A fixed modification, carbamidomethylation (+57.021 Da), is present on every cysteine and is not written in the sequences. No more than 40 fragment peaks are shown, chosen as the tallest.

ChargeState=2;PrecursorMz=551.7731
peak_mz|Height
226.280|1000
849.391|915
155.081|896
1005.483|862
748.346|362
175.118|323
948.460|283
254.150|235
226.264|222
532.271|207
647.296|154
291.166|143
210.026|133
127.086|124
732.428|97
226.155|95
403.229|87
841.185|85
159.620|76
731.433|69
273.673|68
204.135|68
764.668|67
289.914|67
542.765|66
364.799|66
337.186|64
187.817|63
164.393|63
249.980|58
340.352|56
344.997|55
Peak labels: 175.118 = y1 +R | 403.229 = y3 +LD | 532.271 = y4 +E | 647.296 = y5 +D | 748.346 = y6 +T | 849.391 = y7 +T | 948.460 = y8 +V | 1005.483 = y9 +G | 155.081 = b2 +PG | 254.150 = b3 +V | 337.186 = b4-H2O | 127.086 = a2 | 226.155 = a3 | 542.765 = prec-H2O++
Matches: {"PGVTTDELDR": 0.99}
Mods: none; Molecular formula: C45H75N13O19; Monoisotopic mass: 1101.5302 Da; Precursor error: +1.3 ppm; Intensity explained: 66%; Backbone bonds with an ion: 8 of 9; From protein: Methionine aminopeptidase (CHLRE_06g279750v5, A8J1Z0); Observed mass: 1101.532 Da; Order not shown by the fragments: L8-D9

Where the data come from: Species listed for the study: Synechocystis sp. PCC 6803 and Chlamydomonas reinhardtii. Recorded for this sample: extract: co-immunoprecipitation eluate, in-gel trypsin digest. Enzyme used for proteolysis: trypsin. Ion dissociation was performed by HCD.